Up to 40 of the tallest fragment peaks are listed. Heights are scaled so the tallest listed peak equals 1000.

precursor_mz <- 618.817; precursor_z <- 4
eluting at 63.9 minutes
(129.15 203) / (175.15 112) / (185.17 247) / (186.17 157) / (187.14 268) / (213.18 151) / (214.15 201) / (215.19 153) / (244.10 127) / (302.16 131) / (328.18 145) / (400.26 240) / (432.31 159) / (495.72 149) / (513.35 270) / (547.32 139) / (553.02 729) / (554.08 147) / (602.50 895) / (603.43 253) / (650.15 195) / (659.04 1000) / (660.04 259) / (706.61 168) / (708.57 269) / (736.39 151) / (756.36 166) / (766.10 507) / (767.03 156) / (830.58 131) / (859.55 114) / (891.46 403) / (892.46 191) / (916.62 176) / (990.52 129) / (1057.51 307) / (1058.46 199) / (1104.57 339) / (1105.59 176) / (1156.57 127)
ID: DKGVLQDGEDVLVNVNMVDKER
Estimated confidence: 0.99
Theoretical neutral mass: 2471.2326 Da; Cleavages seen: 16 of 21; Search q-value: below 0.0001; Protein match: U4/U6.U5 tri-snRNP-associated protein 1 (Sart1, Q9Z315); Protein positions: 278-299; Neutral mass: 2471.239 Da; Residues the ladder does not order: D1-K2, G3-V4, N16-V18, K20-E21
Peaks accounted for:
175.15  y1
244.10  b2
400.26  b4
432.31  y3
495.72  y8^2
513.35  b5
547.32  y4
553.02  y9^2
602.50  y10^2
659.04  y11^2
708.57  y12^2
756.36  b7
766.10  y13^2
830.58  y14^2
891.46  y7
892.46  y7+i
916.62  y16^2
990.52  y8
1057.51  b10
1058.46  b10+i
1104.57  y9
1105.59  y9+i
1156.57  b11

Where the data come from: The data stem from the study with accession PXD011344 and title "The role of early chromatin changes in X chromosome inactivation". The sample was obtained from Mus musculus. Experimental condition: strain: TX1072 female embryonic stem cell line or derived clone; material: embryonic stem cell nuclear extract; extract: anti-FLAG immunoprecipitation, on-bead digest. The digestion used trypsin. Instrument = Orbitrap Fusion; fragmentation = HCD. Fragment masses are of low resolution, good to about 0.5 m/z.